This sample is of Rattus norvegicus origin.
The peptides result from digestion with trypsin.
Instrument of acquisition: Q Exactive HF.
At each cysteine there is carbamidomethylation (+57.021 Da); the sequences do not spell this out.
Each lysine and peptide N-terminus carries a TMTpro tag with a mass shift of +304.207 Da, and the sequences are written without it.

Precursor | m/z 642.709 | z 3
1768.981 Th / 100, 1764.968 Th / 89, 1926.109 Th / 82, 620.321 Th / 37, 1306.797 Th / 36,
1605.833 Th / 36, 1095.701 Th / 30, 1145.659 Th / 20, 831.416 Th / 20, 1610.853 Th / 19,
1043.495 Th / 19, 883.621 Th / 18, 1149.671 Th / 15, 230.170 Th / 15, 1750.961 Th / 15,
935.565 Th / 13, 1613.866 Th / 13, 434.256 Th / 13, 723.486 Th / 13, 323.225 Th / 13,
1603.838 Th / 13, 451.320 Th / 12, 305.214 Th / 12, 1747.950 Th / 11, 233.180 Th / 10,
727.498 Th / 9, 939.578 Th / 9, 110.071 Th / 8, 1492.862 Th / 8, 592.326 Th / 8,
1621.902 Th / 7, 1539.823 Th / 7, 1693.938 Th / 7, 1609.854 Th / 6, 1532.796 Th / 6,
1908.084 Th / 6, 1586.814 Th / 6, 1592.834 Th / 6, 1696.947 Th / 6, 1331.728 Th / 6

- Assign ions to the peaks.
  451.320 is y1 | 883.621 is y2 | 1095.701 is y4 | 1306.797 is y6 | 1492.862 is y8 | 434.256 is b1 | 620.321 is b3 | 831.416 is b5 | 1043.495 is b7 | 592.326 is a3 | 1926.109 is parent | 305.214 is intact tag

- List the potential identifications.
  EGEPNPDKK [99%]